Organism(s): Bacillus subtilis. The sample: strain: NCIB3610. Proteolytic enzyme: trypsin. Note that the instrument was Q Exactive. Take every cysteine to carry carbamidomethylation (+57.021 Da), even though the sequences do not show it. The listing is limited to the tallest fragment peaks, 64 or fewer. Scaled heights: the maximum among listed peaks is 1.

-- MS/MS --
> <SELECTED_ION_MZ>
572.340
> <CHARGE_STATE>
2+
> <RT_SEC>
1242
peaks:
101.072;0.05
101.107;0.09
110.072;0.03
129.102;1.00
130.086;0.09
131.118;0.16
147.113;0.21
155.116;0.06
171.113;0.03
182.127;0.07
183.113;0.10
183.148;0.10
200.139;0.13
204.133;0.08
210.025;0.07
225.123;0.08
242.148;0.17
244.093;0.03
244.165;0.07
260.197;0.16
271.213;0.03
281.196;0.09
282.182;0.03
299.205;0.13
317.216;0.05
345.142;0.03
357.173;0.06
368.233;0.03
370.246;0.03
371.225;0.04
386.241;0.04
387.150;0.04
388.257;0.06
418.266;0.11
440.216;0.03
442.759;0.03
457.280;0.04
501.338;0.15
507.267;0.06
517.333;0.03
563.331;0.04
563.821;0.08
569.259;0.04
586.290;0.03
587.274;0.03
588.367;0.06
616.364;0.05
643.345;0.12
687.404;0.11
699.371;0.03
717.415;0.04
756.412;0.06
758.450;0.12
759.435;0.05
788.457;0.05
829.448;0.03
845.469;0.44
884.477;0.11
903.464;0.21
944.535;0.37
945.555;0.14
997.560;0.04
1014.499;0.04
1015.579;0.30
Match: KAVSAADLQLK
Est. probability: 0.50
Other possibilities: KAVSAADIQLK, probability 0.50
Peak labels, assuming the first:
m/z 101.072: imm(Q)
m/z 101.107: a1
m/z 129.102: y1-H2O
m/z 130.086: y1-NH3
m/z 147.113: y1
m/z 171.113: internal AV
m/z 182.127: b2-H2O
m/z 183.113: b2-NH3
m/z 200.139: b2
m/z 242.148: internal LQ
m/z 260.197: y2
m/z 271.213: a3
m/z 281.196: b3-H2O
m/z 282.182: b3-NH3
m/z 299.205: b3
m/z 345.142: internal SAAD
m/z 368.233: b4-H2O
m/z 370.246: y3-H2O
m/z 371.225: y3-NH3
m/z 386.241: b4
m/z 388.257: y3
m/z 457.280: b5
m/z 501.338: y4
m/z 563.331: prec-H2O^2
m/z 563.821: prec-NH3^2
m/z 616.364: y5
m/z 643.345: b7
m/z 687.404: y6
m/z 756.412: b8
m/z 758.450: y7
m/z 845.469: y8
m/z 884.477: b9
m/z 944.535: y9
m/z 997.560: b10
m/z 1015.579: y10